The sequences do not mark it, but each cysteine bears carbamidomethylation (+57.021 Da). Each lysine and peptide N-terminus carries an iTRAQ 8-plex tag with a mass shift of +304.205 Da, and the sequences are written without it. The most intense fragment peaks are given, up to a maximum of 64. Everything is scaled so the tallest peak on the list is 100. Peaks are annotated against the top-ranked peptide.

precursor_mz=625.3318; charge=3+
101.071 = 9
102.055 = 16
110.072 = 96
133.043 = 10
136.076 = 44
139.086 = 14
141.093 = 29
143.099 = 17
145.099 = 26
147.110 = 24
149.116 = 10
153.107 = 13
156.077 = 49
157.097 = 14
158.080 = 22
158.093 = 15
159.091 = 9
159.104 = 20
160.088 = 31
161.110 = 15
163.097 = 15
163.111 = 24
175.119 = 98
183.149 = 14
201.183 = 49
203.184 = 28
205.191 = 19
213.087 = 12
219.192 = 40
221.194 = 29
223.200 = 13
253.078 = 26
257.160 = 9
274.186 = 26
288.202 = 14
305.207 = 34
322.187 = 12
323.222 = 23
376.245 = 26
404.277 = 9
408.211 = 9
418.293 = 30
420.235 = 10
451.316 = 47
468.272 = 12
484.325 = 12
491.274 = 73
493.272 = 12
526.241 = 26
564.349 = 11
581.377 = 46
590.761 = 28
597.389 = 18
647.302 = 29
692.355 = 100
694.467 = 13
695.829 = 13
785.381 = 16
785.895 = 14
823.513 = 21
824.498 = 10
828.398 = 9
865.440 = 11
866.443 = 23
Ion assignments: 175.12 = y1; 274.19 = y2; 484.33 = y4; 581.38 = y5; 694.47 = y6; 823.51 = y7; 692.36 = y11++; 376.25 = b1; 491.27 = b2; 526.24 = b6++; 590.76 = b7++; 647.30 = b8++; 695.83 = b9++; 158.09 = y1-NH3; 257.16 = y2-NH3; 564.35 = y5-NH3; 102.06 = immonium E; 133.04 = immonium C(cam)
Best hit: ADCREDELPPLVR
Match probability: 99%
Runners-up: none
PTMs: only the fixed ones | Molecular formula: C72[13C]7H132N23[15N]O26S | Calculated mass: 1872.9671 Da | Explained intensity: 36% | Source protein: CCHC-type domain-containing protein (C7M84_005767, A0A3R7QRL8) | Position in protein: 343-355 | Observed mass: 1872.974 Da | Order not shown by the fragments: C3-D6, P10-L11

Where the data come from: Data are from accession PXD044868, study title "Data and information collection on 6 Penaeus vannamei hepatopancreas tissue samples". Source organism: Penaeus vannamei. Sample details: material: hepatopancreas; treatment: white spot syndrome virus infection; time: 12 h post infection. Digestion protease: trypsin. Instrument = Q Exactive HF.